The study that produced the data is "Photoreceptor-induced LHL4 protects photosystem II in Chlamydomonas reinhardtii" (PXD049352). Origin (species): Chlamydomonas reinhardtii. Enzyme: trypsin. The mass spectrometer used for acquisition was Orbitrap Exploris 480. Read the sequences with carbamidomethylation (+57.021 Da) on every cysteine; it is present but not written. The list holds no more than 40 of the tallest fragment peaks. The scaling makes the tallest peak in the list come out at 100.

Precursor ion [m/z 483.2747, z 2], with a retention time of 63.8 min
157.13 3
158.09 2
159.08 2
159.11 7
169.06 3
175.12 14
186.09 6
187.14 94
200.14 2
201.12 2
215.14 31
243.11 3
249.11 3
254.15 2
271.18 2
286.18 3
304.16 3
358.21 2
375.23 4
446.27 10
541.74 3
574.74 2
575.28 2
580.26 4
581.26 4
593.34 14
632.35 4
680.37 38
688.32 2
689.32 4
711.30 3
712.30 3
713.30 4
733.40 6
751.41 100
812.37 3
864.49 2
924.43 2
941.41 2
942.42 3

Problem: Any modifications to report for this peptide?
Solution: None.

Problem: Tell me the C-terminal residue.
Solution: Arginine, i.e. R.

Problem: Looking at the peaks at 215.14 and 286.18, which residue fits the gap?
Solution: For a gap of 71.04, the match is alanine (A), with residue mass 71.04.

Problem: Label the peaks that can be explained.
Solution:
* 158.09 = y1-NH3
* 159.08 = int(AS)
* 175.12 = y1
* 187.14 = a2
* 201.12 = int(SL)
* 215.14 = b2
* 271.18 = y2-NH3
* 286.18 = b3
* 358.21 = y3-NH3
* 375.23 = y3
* 446.27 = y4
* 593.34 = y5
* 680.37 = y6
* 733.40 = y7-H2O
* 751.41 = y7
* 864.49 = y8

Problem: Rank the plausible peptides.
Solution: TLASFASLR - 99%

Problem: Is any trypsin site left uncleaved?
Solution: None were missed.

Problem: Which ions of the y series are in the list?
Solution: y1, y3, y4, y5, y6, y7 and y8.

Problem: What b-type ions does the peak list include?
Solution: b2 and b3.

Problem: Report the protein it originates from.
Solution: 3-beta hydroxysteroid dehydrogenase/isomerase domain-containing protein (CHLRE_12g518650v5, A8J664), residues 370 to 378.